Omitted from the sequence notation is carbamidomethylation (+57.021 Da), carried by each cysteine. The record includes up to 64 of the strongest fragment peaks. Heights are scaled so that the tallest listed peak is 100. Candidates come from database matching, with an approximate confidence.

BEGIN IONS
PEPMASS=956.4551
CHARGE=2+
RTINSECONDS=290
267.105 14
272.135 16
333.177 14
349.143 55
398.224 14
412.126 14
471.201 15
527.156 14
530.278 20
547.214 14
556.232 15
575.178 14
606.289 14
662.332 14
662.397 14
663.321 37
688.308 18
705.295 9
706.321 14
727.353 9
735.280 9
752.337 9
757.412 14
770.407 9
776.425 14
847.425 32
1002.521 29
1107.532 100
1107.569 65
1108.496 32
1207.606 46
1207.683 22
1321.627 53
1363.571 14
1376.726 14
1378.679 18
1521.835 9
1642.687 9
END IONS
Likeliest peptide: no reliable match

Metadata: Digestion of the proteins employed trypsin.